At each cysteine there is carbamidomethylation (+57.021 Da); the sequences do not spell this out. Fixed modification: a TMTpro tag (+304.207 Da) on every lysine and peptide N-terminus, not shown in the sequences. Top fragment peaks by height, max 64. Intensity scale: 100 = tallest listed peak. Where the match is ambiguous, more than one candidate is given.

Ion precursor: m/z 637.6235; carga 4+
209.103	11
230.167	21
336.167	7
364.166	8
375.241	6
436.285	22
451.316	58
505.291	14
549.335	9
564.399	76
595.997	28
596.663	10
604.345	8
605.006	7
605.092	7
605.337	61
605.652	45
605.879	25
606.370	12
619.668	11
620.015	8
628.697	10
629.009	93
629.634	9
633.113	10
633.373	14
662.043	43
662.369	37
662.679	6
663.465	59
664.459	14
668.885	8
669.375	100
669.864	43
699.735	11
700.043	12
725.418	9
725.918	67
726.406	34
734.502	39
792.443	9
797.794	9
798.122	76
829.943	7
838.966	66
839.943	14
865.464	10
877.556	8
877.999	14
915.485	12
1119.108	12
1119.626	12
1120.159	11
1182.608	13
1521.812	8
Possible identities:
#1 AEVEGKDLPEHAVLK	high
Modifications: only the fixed ones
Precursor error: -9.4 ppm
Matched intensity: 58%
Cleavages seen: 8 of 14
Precursor neutral mass: 2546.465 Da
Residues the ladder does not order: A1-E2, V3-D7, P9-E10
Marked peaks: 209.103 int(HA) | 436.285 y5 2+ | 451.316 y1 | 505.291 b2 | 549.335 y7 2+ | 564.399 y2 | 605.337 b11 3+ | 605.879 y8 2+ | 629.009 b12 3+ | 633.113 p-H2O 4+ | 633.373 p-NH3 4+ | 662.043 b13 3+ | 663.465 y3 | 669.375 b7 2+ | 699.735 b14 3+ | 725.918 b8 2+ | 734.502 y4 | 838.966 b10 2+

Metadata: The study's record names Homo sapiens and Bos taurus. Recorded for this sample: strain: Expi293; material: cell line tryptic peptides; treatment: Tris quench. Cleaved with trypsin. Instrument: Orbitrap Ascend, HCD.